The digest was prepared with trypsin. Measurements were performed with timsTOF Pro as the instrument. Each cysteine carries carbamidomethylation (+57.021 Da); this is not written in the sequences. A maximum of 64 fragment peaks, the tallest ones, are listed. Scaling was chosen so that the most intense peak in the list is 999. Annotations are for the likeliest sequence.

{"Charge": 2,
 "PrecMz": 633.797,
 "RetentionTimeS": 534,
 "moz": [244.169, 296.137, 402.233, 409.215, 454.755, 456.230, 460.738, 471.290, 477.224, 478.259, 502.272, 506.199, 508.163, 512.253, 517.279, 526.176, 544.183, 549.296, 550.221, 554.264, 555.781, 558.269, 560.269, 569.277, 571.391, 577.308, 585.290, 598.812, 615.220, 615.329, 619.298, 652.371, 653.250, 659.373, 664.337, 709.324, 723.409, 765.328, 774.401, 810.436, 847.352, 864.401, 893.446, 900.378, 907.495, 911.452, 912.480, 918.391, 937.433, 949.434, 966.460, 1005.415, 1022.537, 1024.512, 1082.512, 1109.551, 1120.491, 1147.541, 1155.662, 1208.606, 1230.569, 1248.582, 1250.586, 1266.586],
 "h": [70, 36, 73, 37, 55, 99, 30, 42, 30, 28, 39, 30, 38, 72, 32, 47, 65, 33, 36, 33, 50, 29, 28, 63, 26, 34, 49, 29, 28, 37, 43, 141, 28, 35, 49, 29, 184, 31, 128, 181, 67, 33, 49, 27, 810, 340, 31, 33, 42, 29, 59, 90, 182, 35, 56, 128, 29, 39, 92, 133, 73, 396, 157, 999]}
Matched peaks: 244.169 y2, 402.233 y4, 652.371 y6, 723.409 y7, 810.436 y8, 907.495 y9, 1022.537 y10, 569.277 y11^2+, 544.183 b5, 615.220 b6, 1120.491 b11, 560.269 y11-H2O^2+, 526.176 b5-H2O, 847.352 b8-H2O, 918.391 b9-H2O, 1005.415 b10-H2O, 1266.586 precursor, 409.215 int(SAHL), 577.308 int(PSAHLA)
ID: EDDPSAHLASPK - confident, 99%
Mods: none | Elemental formula: C53H83N15O21 | Monoisotopic mass: 1265.5888 Da | Cleavages seen: 9 of 11 | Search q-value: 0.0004